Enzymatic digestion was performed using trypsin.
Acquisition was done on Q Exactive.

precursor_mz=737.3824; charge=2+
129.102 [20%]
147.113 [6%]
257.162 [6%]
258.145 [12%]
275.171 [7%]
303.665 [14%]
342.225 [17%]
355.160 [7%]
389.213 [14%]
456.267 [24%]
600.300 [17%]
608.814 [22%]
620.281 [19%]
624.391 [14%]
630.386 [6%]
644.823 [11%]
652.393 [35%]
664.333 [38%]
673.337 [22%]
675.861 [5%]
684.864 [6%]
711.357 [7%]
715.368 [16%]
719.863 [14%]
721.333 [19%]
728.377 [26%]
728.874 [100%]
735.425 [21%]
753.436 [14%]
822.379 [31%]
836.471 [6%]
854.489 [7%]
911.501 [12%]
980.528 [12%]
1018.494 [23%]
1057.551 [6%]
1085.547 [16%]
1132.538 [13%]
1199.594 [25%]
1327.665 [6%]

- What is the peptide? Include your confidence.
  GKRNPVTTGC[Propionamide]NQK
Certainty: fairly confident

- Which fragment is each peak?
  728.87 (precursor-NH3++) | 664.33 (b12++) | 652.39 (b6) | 822.38 (y7) | 728.38 (precursor-H2O++) | 1199.59 (b11) | 456.27 (b4) | 1018.49 (y9) | 735.43 (b7-H2O) | 129.10 (y1-H2O) | 721.33 (y6) | 620.28 (y5) | 342.23 (b3) | 600.30 (b11++) | 1085.55 (b10) | 389.21 (y3) | 753.44 (b7) | 624.39 (a6) | 1132.54 (y10) | 258.15 (y2-NH3) | 911.50 (b9) | 644.82 (y11++) | 275.17 (y2) | 854.49 (b8) | 1057.55 (a10) | 257.16 (y2-H2O) | 836.47 (b8-H2O) | 147.11 (y1) | 1327.67 (b12)

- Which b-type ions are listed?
  b3, b4, b6, b7, b8, b9, b10, b11 and b12.

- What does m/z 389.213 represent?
  Assignment for m/z 389.213: y3, i.e. the last 3 residues (NQK), charge 1+.

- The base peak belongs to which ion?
  It is precursor-NH3++ at m/z 728.874: the whole peptide after loss of ammonia.

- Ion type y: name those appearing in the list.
  y1, y2, y3, y5, y6, y7, y9, y10 and y11.